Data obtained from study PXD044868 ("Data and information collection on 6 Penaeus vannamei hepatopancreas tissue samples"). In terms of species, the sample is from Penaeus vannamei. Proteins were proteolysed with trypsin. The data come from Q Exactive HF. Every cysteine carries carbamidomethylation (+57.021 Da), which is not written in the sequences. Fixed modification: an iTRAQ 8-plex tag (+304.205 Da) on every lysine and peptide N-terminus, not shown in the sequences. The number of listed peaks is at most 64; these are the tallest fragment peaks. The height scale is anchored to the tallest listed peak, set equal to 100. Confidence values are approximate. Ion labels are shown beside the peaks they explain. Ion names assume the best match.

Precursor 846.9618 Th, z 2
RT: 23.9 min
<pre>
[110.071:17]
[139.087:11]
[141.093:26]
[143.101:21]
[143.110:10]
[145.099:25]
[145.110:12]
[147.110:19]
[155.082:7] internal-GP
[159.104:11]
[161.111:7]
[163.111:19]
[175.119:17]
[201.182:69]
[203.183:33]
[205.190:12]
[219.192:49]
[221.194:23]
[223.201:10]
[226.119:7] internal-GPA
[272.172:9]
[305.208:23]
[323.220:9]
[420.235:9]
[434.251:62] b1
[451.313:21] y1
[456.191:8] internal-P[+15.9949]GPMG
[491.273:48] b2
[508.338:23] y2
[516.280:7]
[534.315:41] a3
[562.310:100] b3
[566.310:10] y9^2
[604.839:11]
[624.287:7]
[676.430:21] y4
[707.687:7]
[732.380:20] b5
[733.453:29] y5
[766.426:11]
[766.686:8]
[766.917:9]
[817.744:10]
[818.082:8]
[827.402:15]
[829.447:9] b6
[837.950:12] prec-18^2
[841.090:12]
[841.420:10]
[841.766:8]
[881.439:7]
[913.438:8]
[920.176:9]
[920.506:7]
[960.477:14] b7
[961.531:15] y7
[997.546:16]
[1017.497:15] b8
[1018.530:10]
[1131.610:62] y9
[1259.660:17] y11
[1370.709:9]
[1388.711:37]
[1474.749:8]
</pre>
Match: EGAP[+15.9949]GPMGPAGK (confidence 0.85); or EGAPGPM[+15.9949]GPAGK (confidence 0.15)
Localization is not certain.
Modified residues: oxidation on P4; Theoretical neutral mass: 1691.9126 Da; Mass error: -2.1 ppm; Intensity explained: 44%; Protein match: Collagen alpha-1(V) chain (C7M84_020993, A0A423SAL8); Species: Penaeus vannamei